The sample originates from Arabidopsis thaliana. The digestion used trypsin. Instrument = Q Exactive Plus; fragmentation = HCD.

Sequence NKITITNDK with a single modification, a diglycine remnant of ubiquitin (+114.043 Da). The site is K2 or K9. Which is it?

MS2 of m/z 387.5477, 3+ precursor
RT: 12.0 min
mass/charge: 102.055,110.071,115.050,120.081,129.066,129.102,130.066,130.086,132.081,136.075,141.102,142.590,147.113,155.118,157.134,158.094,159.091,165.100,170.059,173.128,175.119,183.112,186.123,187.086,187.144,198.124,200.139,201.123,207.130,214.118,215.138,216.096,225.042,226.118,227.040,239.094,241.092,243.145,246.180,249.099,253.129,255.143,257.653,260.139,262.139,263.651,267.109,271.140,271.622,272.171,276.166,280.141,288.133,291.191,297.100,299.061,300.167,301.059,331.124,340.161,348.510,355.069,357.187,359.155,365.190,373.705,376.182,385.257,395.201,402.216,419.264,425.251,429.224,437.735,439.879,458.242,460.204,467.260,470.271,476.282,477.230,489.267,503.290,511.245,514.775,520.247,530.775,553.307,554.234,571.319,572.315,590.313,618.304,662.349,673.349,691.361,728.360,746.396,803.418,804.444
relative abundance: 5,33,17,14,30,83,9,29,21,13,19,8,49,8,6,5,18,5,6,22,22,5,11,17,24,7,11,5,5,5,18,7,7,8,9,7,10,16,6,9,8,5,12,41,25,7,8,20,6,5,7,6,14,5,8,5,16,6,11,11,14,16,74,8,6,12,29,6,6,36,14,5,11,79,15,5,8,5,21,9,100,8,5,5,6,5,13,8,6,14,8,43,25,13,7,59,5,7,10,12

K2 is the site: NK[GG]ITITNDK. K2 fits b(2) at 357.187, y(4) at 477.230 and y(6) at 691.361; the alternative, K9, fails to.

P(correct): 99%
Peak assignments:
y(1)	147.113
y(2)	262.139
y(3)	376.182
y(4)	477.230
y(5)	590.313
y(6)	691.361
y(7)	804.444
b(2)	357.187
b(3)	470.271
b(4)	571.319
y(1)-H2O	129.102
y(1)-NH3	130.086
y(3)-NH3	359.155
y(4)-NH3	460.204
y(6)-H2O	673.349
b(2)-NH3	340.161
b(4)-H2O	553.307
int. TND	331.124